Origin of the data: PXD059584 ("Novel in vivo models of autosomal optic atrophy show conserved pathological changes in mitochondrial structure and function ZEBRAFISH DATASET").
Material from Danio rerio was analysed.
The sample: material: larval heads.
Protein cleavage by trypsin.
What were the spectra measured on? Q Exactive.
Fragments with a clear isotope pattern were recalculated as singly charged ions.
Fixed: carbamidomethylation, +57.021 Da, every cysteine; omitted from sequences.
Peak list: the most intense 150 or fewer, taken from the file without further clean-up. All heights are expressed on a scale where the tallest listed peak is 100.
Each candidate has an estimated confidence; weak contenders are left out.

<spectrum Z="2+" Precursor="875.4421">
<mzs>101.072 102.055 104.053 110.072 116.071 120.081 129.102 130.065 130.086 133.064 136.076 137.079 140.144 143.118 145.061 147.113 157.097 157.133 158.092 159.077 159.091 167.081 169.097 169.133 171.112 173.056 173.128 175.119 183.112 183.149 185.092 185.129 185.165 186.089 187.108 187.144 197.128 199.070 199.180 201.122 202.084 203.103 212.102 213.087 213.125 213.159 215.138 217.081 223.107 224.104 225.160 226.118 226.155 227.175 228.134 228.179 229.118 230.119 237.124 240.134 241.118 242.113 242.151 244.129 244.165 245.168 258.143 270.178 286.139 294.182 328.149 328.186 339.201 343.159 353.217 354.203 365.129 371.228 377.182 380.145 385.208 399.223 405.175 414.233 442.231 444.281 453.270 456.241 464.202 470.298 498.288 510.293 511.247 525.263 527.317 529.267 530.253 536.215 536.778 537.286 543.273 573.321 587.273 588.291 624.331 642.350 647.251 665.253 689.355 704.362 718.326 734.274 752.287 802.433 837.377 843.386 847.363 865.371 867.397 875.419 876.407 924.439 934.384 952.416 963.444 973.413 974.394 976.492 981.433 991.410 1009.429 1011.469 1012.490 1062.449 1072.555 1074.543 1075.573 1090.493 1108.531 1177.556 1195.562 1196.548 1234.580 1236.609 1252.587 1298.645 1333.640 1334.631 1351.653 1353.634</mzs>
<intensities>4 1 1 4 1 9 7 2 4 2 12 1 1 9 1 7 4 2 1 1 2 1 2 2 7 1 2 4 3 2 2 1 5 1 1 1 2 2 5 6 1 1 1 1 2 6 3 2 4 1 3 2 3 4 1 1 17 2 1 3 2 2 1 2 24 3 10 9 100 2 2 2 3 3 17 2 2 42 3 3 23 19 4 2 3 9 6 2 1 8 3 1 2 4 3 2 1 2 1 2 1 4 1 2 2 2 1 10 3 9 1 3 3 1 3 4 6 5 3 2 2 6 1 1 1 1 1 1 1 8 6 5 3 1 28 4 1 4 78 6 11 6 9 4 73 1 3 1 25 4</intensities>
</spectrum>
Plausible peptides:
1) LDGLVGSPSGYMESLPK	99%
Modifications: none; Elemental formula: C77H124N18O26S; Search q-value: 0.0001; Observed mass: 1748.870 Da; Order taken from the database: L1-D2, G10-Y11, S14-L15
Ion assignments:
ion	m/z
E immonium	102.055
M immonium	104.053
y(1)-18	129.102
y(1)-17	130.086
Y immonium	136.076
Y immonium M+1	137.079
int GL-28	143.118
int GS	145.061
y(1)	147.113
int VG	157.097
int SP-18	167.081
int GL	171.112
int DG	173.056
int SP	185.092
int LV-28	185.165
int ES-18	199.070
a(2)	201.122
int LV	213.159
int ES	217.081
int GSP-18	224.104
int VGS-18	226.118
y(2)-18	226.155
b(2)	229.118
int GSP	242.113
int VGS	244.129
y(2)	244.165
y(2) M+1	245.168
a(3)	258.143
int GLV	270.178
b(3)	286.139
a(4)	371.228
int DGLV	385.208
b(4)	399.223
int PSGY	405.175
y(4)	444.281
a(5)	470.298
b(5)	498.288
int PSGYM	536.215
y(5)	573.321
b(7)-18	624.331
b(7)	642.350
int PSGYME	665.253
y(6)	704.362
y(8)	924.439
y(9)	1011.469
y(10)	1108.531
b(12)	1177.556
y(11)	1195.562
y(12)-18	1234.580
y(12)	1252.587
y(13)-18	1333.640
y(13)	1351.653